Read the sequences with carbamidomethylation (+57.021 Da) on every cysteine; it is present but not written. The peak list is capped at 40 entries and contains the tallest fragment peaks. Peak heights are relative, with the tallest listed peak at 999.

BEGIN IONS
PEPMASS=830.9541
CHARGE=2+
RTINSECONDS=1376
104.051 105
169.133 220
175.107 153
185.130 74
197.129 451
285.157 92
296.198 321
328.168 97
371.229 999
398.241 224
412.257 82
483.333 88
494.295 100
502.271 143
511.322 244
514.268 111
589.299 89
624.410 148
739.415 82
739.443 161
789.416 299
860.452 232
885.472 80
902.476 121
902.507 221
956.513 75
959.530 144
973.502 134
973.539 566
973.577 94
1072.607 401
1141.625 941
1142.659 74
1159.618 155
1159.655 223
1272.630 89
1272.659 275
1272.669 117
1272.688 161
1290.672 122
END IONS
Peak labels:
ion	m/z
y2+ +VG	175.107
y4+ +PV	371.229
y5+ +M	502.271
y6+ +S	589.299
b2+ +IA	185.130
b4+ +VN	398.241
b5+ +I	511.322
b6+ +L	624.410
b7+ +D	739.443
b8+ +Y	902.507
b9+ +A	973.539
b10+ +V	1072.607
b11+ +S	1159.618
b12+ +M	1290.672
b5-NH3+	494.295
b8-NH3+	885.472
b9-NH3+	956.513
b11-H2O+	1141.625
b12-H2O+	1272.669
a5+	483.333
PV-CO internal	169.133
PV internal	197.129
AVN internal	285.157
PVV internal	296.198
MPV internal	328.168
immonium M	104.051
Proposed sequence: IAVNILDYAVSMPVVG
Estimated probability: 99%
Formula: C76H125N17O22S
Monoisotopic mass: 1659.8906 Da
Precursor error: +1.8 ppm
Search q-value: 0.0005
Stretches of unproven order: I1-A2, V3-N4, P13-V14, V15-G16

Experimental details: Proteins were proteolysed with trypsin. Data were collected on TripleTOF 5600.